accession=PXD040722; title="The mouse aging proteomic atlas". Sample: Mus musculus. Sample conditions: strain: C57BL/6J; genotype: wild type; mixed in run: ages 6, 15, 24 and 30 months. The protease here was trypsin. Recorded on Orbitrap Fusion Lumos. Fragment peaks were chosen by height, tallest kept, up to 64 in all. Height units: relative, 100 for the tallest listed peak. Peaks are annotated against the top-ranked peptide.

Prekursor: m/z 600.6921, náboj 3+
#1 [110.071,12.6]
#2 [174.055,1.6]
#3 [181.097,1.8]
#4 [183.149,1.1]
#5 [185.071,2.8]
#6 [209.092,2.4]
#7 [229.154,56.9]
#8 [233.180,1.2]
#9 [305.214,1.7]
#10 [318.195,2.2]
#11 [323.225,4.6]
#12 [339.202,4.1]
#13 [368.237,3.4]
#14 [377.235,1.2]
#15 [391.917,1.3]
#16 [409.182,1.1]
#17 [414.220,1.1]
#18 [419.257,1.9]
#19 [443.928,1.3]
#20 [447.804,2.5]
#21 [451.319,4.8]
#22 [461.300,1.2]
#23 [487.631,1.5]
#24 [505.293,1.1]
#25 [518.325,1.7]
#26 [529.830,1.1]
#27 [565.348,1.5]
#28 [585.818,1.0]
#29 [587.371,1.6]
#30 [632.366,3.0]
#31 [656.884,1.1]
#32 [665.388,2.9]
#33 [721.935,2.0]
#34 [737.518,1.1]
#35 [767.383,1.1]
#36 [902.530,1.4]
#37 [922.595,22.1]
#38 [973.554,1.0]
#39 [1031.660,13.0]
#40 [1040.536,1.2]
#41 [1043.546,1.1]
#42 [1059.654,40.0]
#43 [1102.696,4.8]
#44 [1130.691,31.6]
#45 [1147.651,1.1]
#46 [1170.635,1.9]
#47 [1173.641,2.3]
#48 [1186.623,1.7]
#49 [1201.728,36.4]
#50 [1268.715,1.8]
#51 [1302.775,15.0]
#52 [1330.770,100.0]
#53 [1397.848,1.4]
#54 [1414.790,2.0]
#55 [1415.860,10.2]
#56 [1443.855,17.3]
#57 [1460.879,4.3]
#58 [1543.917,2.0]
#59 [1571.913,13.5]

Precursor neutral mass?
Applying (m/z − 1.00728) × 3 yields 1799.054 Da.

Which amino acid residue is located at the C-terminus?
L/I, leucine or isoleucine.

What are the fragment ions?
* 229.15 = y2+ +PL
* 737.52 = b1+ +[TMTpro]-K[TMTpro]
* 922.60 = b3+ +GQ
* 1059.65 = b4+ +H
* 1130.69 = b5+ +A
* 1201.73 = b6+ +A
* 1330.77 = b7+ +E
* 1443.86 = b8+ +I
* 1571.91 = b9+ +Q
* 339.20 = y3-H2O+
* 656.88 = b7-H2O++
* 1031.66 = a4+
* 1102.70 = a5+
* 1302.78 = a7+
* 1415.86 = a8+
* 1543.92 = a9+
* 409.18 = internal-HAAE
* 110.07 = imm H
* 305.21 = intact tag

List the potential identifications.
[TMTpro]-K[TMTpro]GQHAAEIQPL, probability 99%